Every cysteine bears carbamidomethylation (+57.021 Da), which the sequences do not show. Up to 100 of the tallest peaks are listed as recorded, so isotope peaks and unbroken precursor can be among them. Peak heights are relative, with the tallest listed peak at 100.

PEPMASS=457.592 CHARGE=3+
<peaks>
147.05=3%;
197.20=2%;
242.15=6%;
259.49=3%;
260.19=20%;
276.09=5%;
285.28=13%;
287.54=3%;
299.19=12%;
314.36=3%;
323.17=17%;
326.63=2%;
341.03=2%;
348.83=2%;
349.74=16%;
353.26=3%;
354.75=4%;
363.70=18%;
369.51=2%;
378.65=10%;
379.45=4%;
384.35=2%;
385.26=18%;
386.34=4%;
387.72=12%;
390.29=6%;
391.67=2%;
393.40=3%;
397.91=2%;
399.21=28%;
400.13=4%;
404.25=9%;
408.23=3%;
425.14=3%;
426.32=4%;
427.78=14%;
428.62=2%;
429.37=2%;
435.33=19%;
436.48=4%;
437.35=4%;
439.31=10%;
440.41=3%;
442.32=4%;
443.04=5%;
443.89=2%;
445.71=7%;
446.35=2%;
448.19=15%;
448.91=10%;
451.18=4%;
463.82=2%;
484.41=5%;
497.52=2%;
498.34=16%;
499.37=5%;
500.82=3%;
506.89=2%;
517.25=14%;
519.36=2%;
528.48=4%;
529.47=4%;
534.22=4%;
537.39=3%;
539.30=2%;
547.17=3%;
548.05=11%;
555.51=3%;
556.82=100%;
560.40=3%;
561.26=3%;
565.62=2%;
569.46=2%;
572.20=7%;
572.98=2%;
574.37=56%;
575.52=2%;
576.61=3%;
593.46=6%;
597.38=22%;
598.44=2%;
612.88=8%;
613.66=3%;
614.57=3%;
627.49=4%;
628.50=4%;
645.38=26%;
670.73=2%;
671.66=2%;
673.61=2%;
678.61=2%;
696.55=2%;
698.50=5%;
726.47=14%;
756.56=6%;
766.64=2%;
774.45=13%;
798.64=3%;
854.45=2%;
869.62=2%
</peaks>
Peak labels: 147.05 is y1 +K, 276.09 is y2 +E, 404.25 is y3 +Q, 517.25 is y4 +L, 574.37 is y5 +G, 645.38 is y6 +A, 323.17 is y6++, 774.45 is y7 +E, 387.72 is y7++, 385.26 is b3 +VRE, 498.34 is b4 +I, 597.38 is b5 +V, 299.19 is b5++, 726.47 is b6 +E, 363.70 is b6++, 399.21 is b7++ +A, 854.45 is b8 +G, 427.78 is b8++, 386.34 is b3 isotope, 575.52 is y5 isotope, 598.44 is b5 isotope
Peptide: VREIVEAGLQEK, near certain, 99%
Mods: none | Formula: C59H103N17O20 | Cleavages seen: 9 of 11 | Organism: Staphylococcus aureus | Precursor neutral mass: 1369.754 Da

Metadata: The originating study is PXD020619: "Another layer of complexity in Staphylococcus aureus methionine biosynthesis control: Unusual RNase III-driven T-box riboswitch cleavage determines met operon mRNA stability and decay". The material is from Staphylococcus aureus subsp. aureus str. Newman. Conditions of this sample: strain: Newman; material: cells; medium: chemically defined medium without methionine; treatment: methionine addition after methionine deprivation; dose: 10 mM methionine; time: 60 min after methionine addition; method: Orbitrap Elite, label-free. Cleaved with trypsin. Fragmentation mode: CID. Fragment tolerance: 0.5 m/z.